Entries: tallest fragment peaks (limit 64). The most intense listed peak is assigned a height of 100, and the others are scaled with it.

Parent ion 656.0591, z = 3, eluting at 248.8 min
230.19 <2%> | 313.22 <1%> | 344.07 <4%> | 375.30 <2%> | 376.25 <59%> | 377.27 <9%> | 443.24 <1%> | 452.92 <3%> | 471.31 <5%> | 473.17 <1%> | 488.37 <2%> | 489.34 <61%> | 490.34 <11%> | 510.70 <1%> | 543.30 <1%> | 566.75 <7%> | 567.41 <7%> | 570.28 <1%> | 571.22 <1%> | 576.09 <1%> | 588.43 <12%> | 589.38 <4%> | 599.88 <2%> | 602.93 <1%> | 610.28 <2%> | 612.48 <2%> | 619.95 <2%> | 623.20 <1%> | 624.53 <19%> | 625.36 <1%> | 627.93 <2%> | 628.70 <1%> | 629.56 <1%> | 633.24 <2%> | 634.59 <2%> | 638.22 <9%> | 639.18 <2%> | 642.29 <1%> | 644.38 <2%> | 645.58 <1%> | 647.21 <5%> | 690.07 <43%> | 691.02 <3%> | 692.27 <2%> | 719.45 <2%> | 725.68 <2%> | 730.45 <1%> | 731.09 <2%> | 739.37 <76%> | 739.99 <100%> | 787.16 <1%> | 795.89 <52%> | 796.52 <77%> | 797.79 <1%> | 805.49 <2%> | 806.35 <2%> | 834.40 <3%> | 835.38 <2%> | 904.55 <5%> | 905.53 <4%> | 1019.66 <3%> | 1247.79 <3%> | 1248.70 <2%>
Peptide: (+229.16)-VISYLVDLDMVLK(+229.16)
Assignment confidence: 99%
Could also be: none
PTMs: a TMT 6/10/11-plex tag on the N-terminus and a TMT 6/10/11-plex tag on K13; Formula: C86[13C]8H158N16[15N]2O24S; Theoretical neutral mass: 1965.1626 Da; Precursor mass error: -3.6 ppm; Bond coverage: 9 of 12; Protein: Aldehyde dehydrogenase, mitochondrial (Aldh2, P11884); Protein positions: 134-146; Protein's organism: Rattus norvegicus; Measured neutral mass: 1965.155 Da; Termini: one end was not made by the enzyme
Fragment matches:
376.25,y1
489.34,y2
588.43,y3
834.40,y5
638.22,y9^2+
805.49,b5
904.55,b6
452.92,b6^2+
1019.66,b7
566.75,b8^2+
1247.79,b9
624.53,b9^2+
690.07,b10^2+
739.37,b11^2+
795.89,b12^2+
471.31,y2-18
377.27,y1 isotope
490.34,y2 isotope
589.38,y3 isotope
835.38,y5 isotope
905.53,b6 isotope
1248.70,b9 isotope

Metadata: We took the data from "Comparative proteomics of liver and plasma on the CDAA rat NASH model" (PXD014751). Taxonomy: Rattus norvegicus. The sample: strain: Han Wistar (RjHan:WI); time: 12 weeks on diet; diet: CDAA and CSAA animals mixed in one TMT plex. Peptides were produced with trypsin as the protease. Acquisition: CID on Orbitrap Fusion Lumos. Fragment tolerance: 0.5 m/z.